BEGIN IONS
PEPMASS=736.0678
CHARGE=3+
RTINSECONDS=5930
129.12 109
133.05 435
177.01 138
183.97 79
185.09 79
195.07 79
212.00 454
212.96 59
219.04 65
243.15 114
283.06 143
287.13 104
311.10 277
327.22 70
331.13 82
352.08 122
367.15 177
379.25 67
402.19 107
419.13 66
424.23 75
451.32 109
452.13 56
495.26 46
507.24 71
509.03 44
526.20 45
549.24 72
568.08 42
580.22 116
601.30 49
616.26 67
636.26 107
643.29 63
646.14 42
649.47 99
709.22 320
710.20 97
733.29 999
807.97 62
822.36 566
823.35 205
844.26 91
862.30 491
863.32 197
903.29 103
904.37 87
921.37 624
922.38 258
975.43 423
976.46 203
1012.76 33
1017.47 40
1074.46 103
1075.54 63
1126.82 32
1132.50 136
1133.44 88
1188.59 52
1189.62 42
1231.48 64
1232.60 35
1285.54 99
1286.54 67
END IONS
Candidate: TIHVEEIVPNVIEPSFGLGR - confident
Modifications: none
Molecular formula: C100H160N26O30
Precursor mass error: +1.0 ppm
Measured neutral mass: 2205.182 Da
Order not fixed by the main ion series: T1-H3, G17-R20
Peak identities: 177.01 b3 2+, 327.22 y3-H2O, 352.08 b3, 367.15 y7 2+, 402.19 y4, 451.32 b4, 549.24 y5, 580.22 b5, 616.26 b11 2+, 636.26 y6, 643.29 y12 2+, 709.22 b6, 710.20 b6 13C, 733.29 y7, 822.36 b7, 823.35 b7 13C, 844.26 y8-H2O, 862.30 y8, 863.32 y8 13C, 903.29 b16 2+ or b8-H2O, 921.37 b8, 922.38 b8 13C, 975.43 y9, 976.46 y9 13C, 1074.46 y10, 1075.54 y10 13C, 1132.50 b10, 1133.44 b10 13C, 1188.59 y11, 1189.62 y11 13C, 1231.48 b11, 1232.60 b11 13C, 1285.54 y12, 1286.54 y12 13C

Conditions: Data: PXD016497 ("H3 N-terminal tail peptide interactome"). Material from Xenopus laevis was analysed. Conditions of this sample: material: egg extract; extract: biotinylated H3.3 N-terminal tail peptide pull-down, streptavidin beads. The proteins underwent trypsin digestion. Acquisition details: instrument Orbitrap Fusion, fragmentation HCD. Expect fragment mass errors of up to 0.5 m/z.